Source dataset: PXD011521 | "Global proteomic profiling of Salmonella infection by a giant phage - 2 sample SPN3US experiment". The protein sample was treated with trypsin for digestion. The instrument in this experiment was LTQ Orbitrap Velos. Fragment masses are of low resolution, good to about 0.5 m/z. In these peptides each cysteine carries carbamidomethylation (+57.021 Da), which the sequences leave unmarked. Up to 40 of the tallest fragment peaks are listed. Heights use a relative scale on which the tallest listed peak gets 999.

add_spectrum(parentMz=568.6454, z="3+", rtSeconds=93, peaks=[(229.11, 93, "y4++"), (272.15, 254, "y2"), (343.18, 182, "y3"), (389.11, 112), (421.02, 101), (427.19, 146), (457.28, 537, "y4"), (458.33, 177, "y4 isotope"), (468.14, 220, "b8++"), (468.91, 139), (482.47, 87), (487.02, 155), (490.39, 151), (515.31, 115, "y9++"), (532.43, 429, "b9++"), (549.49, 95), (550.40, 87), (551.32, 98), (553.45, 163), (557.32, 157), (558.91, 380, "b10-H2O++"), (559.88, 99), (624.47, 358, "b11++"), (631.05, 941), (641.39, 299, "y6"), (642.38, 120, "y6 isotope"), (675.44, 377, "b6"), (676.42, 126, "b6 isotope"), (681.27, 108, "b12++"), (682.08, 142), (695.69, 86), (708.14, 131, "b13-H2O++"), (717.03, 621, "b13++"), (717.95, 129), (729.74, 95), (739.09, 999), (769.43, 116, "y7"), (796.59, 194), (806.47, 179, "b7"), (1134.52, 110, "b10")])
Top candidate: [+42.0106]-LHILGVMEQAINAPR
Certainty: good
PTMs: acetylation on the N-terminus
Molecular formula: C75H126N22O21S
Calculated monoisotopic mass: 1702.9189 Da
Precursor error: -2.6 ppm
Share of listed intensity explained: 54%
Backbone bonds with an ion: 8 of 14
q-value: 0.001
Precursor neutral mass: 1702.914 Da
Residues whose order the peaks leave open: L1-V6, P14-R15